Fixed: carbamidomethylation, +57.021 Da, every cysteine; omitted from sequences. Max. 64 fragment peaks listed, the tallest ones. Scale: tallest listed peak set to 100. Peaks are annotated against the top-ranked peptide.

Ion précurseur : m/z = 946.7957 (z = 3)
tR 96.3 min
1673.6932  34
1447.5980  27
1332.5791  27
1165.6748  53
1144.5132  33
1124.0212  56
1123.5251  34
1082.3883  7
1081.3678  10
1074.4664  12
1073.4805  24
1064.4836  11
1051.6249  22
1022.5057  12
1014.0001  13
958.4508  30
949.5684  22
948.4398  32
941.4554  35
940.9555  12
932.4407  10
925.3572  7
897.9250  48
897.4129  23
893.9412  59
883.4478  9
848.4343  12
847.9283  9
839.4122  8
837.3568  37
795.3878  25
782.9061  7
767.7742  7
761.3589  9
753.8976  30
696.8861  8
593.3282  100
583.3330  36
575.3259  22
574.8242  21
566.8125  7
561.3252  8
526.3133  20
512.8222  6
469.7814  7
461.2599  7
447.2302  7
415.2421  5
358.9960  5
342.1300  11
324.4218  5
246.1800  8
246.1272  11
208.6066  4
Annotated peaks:
- y2, 246.1800
- int(PED), 342.1300
- b8-NH3++, 461.2599
- b8++, 469.7814
- b9++, 526.3133
- b10-NH3++, 574.8242
- y5-H2O, 575.3259
- b10++, 583.3330
- y5, 593.3282
- b13++, 753.8976
- y7, 795.3878
- y15++, 837.3568
- b15-NH3++, 839.4122
- b15++, 847.9283
- b15++ 13C, 848.4343
- b16++, 883.4478
- b17-NH3++, 932.4407
- b17++, 940.9555
- y8, 958.4508
- b18++, 1022.5057
- b9, 1051.6249
- y19++, 1064.4836
- y9, 1073.4805
- b20++, 1123.5251
- b20++ 13C, 1124.0212
- y10, 1144.5132
- b10, 1165.6748
- y12, 1332.5791
- y13, 1447.5980
- y15, 1673.6932
Proposed peptide: TPLRDKLNINPEDGMADYSDPSYVK (prob. 99%)
Molecular formula: C123H192N32O43S; Monoisotopic mass: 2837.3542 Da; Precursor error: +3.9 ppm; Intensity explained: 68%; From protein: Cell division cycle 5-like protein (CDC5L, Q99459); Residues: 442-466; Taxon: Homo sapiens; Precursor neutral mass: 2837.365 Da; Residues whose order the peaks leave open: T1-K6, L7-N8, P11-E12, G14-M15, S19-D20, P21-Y23, V24-K25

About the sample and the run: Taxon: Homo sapiens. Conditions of this sample: strain: HEK293T; material: cells. The protease here was trypsin. The technique used to fragment the peptides was HCD.